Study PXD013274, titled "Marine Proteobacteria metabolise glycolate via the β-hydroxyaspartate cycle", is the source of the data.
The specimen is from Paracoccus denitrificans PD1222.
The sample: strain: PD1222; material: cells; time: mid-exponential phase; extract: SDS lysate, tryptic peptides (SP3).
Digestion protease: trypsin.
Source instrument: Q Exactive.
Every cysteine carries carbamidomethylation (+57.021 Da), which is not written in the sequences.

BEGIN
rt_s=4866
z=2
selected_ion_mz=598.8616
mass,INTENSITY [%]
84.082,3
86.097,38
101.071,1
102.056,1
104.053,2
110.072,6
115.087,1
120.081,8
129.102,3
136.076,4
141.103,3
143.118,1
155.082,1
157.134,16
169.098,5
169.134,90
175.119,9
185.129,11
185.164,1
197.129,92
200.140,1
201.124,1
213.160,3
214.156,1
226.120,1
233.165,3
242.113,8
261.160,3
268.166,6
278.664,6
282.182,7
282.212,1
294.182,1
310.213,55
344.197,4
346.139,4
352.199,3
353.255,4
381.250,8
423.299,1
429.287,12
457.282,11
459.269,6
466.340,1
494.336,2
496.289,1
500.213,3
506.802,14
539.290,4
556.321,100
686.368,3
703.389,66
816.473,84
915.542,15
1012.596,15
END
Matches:
1. LAPVLFPGAGVR (confident, 99%)
PTMs: none; Molecular formula: C57H93N15O13; Calculated monoisotopic mass: 1195.7077 Da; Matched intensity: 92%; Bonds covered: 7 of 11; Observed mass: 1195.709 Da; Order not fixed by the main ion series: L1-A2, G8-V11
Peak annotations:
Imm-L/I	86.097
Imm-F	120.081
internal-AP-CO	141.103
internal-PG	155.082
a2+	157.134
internal-AP	169.098
internal-PV-CO	169.134
y1+	175.119
b2+	185.129
internal-VL-CO	185.164
internal-PV	197.129
internal-VL	213.160
internal-PGA	226.120
internal-LF-CO	233.165
internal-LF	261.160
internal-APV	268.166
y6++	278.664
b3+	282.182
internal-PVL	310.213
y7++	352.199
a4+	353.255
b4+	381.250
internal-PVLF	457.282
y5+	459.269
a5+	466.340
b5+	494.336
y10++	506.802
y6-NH3+	539.290
y6+	556.321
y7-NH3+	686.368
y7+	703.389
y8+	816.473
y9+	915.542
y10+	1012.596